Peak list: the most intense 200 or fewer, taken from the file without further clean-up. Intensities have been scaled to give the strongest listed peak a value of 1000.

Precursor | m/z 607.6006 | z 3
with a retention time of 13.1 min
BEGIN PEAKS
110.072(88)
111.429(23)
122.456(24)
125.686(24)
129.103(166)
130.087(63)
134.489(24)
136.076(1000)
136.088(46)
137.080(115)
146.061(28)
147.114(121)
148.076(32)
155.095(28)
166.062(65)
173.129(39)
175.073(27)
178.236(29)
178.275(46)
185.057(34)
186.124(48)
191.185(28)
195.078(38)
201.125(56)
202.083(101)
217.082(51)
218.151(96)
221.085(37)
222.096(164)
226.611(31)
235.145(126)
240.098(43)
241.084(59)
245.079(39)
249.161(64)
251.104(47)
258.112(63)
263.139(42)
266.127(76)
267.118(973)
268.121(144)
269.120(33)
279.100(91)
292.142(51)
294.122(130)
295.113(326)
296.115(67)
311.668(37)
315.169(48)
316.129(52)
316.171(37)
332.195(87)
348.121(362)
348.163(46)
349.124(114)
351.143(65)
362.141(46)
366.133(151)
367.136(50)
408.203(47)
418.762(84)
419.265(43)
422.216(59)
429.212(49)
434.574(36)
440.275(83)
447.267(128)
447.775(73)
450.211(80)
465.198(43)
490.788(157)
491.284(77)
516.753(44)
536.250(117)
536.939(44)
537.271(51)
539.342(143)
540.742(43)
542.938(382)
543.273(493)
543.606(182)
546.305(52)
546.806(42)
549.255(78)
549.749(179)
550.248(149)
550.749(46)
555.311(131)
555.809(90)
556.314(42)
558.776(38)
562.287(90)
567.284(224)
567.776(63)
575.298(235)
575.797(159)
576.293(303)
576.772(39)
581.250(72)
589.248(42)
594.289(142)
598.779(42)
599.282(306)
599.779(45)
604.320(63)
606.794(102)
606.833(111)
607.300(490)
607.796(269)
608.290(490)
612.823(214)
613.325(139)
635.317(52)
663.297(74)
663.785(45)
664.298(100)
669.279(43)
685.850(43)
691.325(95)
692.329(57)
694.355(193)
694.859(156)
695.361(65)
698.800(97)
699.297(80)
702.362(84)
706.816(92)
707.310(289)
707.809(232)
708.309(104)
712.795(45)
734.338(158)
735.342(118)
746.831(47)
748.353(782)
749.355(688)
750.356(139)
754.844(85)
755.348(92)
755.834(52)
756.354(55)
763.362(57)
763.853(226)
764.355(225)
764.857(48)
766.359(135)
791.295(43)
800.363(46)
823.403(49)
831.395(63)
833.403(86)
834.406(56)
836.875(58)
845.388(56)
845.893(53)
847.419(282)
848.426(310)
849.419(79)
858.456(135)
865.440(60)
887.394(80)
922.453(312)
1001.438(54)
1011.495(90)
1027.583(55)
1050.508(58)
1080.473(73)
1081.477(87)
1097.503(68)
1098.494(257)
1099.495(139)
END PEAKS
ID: MYLSNNPNSHTDN[+0.9840]NAK
How sure: fairly confident, 85%
Could also be: none
Chemical formula: C74H113N23O29S
Calculated mass: 1819.7795 Da
Intensity explained: 31%
Bond coverage: 12 of 15
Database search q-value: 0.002
Protein: Transcription factor AP-2-alpha (TFAP2A, P05549)
Taxon: Homo sapiens
Measured neutral mass: 1819.780 Da
Peaks accounted for:
Imm-Y: 136.08
a2: 267.12
b2: 295.11
y13^2: 707.31
y10: 1098.49
y13^2 13C: 707.81
y14^2: 763.85
y14^2 13C: 764.36
y10^2: 549.75
y1-H2O: 129.10
y10^2 13C: 550.25
a2 13C: 268.12
y10 13C: 1099.50
y1: 147.11
Imm-Y 13C: 137.08
y13^2 13C2: 708.31
y13-NH3^2: 698.80
y2: 218.15
y14-NH3^2: 755.35
Imm-H: 110.07
y10-NH3: 1081.48
y3: 332.20
y14-H2O^2: 754.84
y8: 887.39
y13-NH3^2 13C: 699.30
y6: 663.30
y10-H2O: 1080.47
b2 13C: 296.12
y1-NH3: 130.09
y15-NH3^2: 836.88
y2-NH3: 201.13
y15^2: 845.39
y9: 1001.44
y15^2 13C: 845.89
internal SNN: 316.13
y4-H2O: 429.21
y14^2 13C2: 764.86
y3-NH3: 315.17
b3: 408.20
y7: 800.36
y10^2 13C2: 550.75
y12^2: 663.79
y10-H2O^2: 540.74

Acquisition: In terms of species, the sample is from Homo sapiens. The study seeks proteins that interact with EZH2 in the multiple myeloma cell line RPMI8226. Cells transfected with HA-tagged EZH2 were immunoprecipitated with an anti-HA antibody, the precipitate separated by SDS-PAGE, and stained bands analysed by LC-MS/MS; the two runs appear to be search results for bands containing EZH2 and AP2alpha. Sample details: strain: RPMI8226; material: myeloma cell line immunoprecipitate; genotype: transfected with HA-EZH2 plasmid; treatment: anti-HA immunoprecipitation (bait HA-EZH2); extract: anti-HA immunoprecipitate, SDS-PAGE gel band, trypsin digest. Proteins were subjected to digestion with trypsin. Fragmentation by HCD; spectra measured on LTQ Orbitrap.